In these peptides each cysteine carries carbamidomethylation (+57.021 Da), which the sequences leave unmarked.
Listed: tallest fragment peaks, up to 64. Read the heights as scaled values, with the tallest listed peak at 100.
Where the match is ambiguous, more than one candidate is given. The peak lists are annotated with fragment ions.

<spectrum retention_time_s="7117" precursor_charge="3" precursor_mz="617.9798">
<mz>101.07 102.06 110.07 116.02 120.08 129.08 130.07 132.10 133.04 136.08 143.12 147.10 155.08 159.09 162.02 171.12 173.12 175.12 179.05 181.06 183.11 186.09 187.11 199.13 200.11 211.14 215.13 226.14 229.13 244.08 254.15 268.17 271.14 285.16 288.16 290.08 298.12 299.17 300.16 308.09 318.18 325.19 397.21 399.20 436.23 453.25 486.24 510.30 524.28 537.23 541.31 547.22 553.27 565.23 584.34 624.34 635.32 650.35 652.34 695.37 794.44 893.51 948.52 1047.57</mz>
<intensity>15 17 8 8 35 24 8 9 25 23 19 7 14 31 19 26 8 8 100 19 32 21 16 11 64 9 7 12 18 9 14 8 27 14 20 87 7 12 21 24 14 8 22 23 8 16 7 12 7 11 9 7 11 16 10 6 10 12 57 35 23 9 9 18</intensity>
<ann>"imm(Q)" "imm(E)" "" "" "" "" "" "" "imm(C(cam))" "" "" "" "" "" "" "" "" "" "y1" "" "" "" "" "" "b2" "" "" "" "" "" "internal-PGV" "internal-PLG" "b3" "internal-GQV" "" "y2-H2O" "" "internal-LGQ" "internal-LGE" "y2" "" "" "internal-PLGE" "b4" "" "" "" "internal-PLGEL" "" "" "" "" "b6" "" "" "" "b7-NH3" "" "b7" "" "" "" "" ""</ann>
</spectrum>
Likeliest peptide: AQAQPGVPLGELGQVVEC
Confidence: very likely, 90%
Competing matches: n/a
Elemental formula: C79H130N22O27S | Neutral mass: 1850.918 Da | Specificity: one end was not made by the enzyme | Order not fixed by the main ion series: A1-Q2, P5-G6, P8-V16

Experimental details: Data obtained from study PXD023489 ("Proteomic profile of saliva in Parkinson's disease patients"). Material from Homo sapiens was analysed. The sample: material: saliva. Protease for the digest: trypsin. Data acquired on Q Exactive.